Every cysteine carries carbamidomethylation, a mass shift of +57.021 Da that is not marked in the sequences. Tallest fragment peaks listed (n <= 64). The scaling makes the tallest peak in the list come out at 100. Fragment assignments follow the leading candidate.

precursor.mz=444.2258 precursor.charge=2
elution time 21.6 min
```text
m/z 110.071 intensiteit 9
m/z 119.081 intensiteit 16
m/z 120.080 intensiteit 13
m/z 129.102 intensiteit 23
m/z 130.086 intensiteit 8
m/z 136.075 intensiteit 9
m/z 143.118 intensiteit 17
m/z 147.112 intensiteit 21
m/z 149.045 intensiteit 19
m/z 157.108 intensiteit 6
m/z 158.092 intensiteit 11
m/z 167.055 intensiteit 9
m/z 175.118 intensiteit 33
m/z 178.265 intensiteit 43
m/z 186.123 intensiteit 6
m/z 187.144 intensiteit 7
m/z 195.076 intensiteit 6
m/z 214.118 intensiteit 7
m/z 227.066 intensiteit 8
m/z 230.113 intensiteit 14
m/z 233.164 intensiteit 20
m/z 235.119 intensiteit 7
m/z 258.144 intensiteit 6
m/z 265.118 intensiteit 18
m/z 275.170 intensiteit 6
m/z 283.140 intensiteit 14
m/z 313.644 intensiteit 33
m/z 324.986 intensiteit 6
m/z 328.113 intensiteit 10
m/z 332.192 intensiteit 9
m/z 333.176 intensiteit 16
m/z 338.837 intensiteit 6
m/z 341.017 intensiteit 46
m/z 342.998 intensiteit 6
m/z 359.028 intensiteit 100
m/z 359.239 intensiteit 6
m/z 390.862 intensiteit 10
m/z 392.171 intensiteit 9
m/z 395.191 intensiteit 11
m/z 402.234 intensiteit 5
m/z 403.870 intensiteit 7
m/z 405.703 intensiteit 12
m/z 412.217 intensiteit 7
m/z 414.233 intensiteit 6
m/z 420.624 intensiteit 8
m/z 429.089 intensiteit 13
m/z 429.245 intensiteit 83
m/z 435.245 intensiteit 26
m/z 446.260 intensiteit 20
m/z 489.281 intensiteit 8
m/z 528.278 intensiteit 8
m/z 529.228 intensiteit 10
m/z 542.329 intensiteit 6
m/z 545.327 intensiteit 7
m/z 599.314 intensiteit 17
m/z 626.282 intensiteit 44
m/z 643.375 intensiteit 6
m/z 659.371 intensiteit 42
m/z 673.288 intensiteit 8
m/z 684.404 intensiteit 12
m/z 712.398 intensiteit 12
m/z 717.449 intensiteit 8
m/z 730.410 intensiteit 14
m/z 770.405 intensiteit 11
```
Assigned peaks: 129.10: y1-H2O | 130.09: y1-NH3 | 147.11: y1 | 227.07: b2-H2O | 258.14: y2-NH3 | 275.17: y2 | 328.11: b3-H2O | 332.19: y3 | 412.22: y4-NH3 | 429.25: y4 | 542.33: y5 | 643.38: y6
Sequence: EDTLPGQK
Confidence: 99%
Formula: C37H62N10O15
Precursor mass error: -2.9 ppm
Cleavages seen: 6 of 7
Protein: Basigin (BSG, A0A8I5NL30)
Protein positions: 158-165
Neutral mass: 886.437 Da

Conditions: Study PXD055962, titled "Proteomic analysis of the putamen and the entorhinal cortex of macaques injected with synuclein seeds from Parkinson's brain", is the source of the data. Putamen and entorhinal cortex patches lysed in RIPA; 5 µg protein short SDS-PAGE, in-gel trypsin digestion, peptide extraction; label-free LC-MS/MS on Orbitrap Fusion Lumos. The sample: organism: Papio (baboon). The digest was prepared with trypsin. The instrument in this experiment was Orbitrap Fusion Lumos; ions were fragmented by HCD.